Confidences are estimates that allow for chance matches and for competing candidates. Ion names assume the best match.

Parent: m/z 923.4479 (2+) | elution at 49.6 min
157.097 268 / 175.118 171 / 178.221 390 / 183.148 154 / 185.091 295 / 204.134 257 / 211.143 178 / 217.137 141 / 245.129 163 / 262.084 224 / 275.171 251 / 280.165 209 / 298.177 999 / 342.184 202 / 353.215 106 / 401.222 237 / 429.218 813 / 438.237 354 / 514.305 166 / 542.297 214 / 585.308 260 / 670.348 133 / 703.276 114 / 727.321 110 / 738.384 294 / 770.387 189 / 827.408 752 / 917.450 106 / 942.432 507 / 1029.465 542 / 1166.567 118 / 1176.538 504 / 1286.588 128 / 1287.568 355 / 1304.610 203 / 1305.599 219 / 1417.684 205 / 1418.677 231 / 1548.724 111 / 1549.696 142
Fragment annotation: [(204.134, "y2 +GK"), (275.171, "y3 +A"), (438.237, "y4 +Y"), (585.308, "y5 +F"), (770.387, "y8 +GGA"), (827.408, "y9 +G"), (942.432, "y10 +N(deam)"), (1029.465, "y11 +S"), (1176.538, "y12 +F"), (1304.610, "y13 +Q"), (1417.684, "y14 +I"), (1548.724, "y15 +M"), (185.091, "b2 +SP"), (298.177, "b3 +I"), (429.218, "b4 +M"), (542.297, "b5 +I"), (670.348, "b6 +Q"), (1286.588, "y13-H2O"), (1287.568, "y13-NH3"), (280.165, "b3-H2O"), (157.097, "a2"), (401.222, "a4"), (514.305, "a5"), (183.148, "PI-CO internal"), (211.143, "PI internal"), (342.184, "PIM internal"), (1418.677, "y14 13C")]
Possible sequences:
1. SPIMIQFSN(deam)GGGAFYAGK	99%
Mass error: +2.5 ppm
Intensity explained: 79%
Backbone bonds with an ion: 13 of 17
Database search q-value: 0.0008
Protein match: Uncharacterized protein (I4F81_004361, A0ACC3BUR7)
Location: 54-71
Residues the ladder does not order: S1-P2, G11-A13, G17-K18

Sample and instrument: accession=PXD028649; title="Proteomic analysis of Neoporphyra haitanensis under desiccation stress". Origin (species): Pyropia haitanensis. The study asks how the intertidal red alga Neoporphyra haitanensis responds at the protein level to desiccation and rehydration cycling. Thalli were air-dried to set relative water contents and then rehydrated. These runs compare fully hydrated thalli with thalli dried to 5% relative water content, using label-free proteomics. Sample details: material: thalli; treatment: desiccation to 5% relative water content. Protein cleavage by trypsin. Instrument: Orbitrap Fusion Lumos (fragmentation by HCD).